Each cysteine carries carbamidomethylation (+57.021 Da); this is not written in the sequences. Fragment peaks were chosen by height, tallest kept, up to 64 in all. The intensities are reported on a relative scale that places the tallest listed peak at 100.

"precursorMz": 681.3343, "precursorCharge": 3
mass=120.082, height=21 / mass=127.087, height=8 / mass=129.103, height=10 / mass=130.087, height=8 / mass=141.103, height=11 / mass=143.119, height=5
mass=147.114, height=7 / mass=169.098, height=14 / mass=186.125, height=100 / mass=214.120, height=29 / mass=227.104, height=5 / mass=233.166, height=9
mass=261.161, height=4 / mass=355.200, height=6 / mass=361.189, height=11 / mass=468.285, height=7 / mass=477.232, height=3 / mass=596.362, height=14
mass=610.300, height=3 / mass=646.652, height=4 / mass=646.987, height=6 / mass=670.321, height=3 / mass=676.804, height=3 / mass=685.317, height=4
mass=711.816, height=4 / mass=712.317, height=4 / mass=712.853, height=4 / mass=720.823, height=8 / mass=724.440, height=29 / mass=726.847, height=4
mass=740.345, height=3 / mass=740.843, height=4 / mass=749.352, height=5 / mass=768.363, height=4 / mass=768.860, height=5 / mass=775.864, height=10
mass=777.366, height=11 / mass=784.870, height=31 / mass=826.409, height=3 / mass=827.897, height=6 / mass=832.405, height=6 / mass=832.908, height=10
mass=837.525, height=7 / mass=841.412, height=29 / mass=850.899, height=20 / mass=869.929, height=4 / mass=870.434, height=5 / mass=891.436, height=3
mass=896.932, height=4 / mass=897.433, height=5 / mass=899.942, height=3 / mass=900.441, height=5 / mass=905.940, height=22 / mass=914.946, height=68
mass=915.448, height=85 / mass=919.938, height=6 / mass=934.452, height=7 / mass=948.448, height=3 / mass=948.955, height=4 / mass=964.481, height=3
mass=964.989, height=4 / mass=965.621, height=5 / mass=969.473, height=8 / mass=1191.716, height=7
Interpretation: NVFIAQNVASLQELGGSEK with a calcium ion in place of two protons (+37.947 Da); the site is not settled [0.40]
Explained peaks:
a2: 186.125
y17++ M+1: 915.448
y17++: 914.946
y15++: 784.870
y16++: 841.412
b2: 214.120
y17-H2O++: 905.940
immonium F: 120.082
b3: 361.189
y1-H2O: 129.103
y16-H2O++ M+1: 832.908
y15-H2O++: 775.864
int. FI-CO: 233.166
y1-NH3: 130.087
y1: 147.114
y16-H2O++: 832.405
y14++: 749.352
y14-NH3++: 740.843
y18++ M+1: 964.989
int. FI: 261.161
y13++: 685.317
y5: 477.232
y17+++: 610.300
y18++: 964.481
y14-H2O++: 740.345
y13-NH3++: 676.804

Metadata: The protein sample was treated with trypsin for digestion. Setup: Orbitrap Exploris 480, HCD.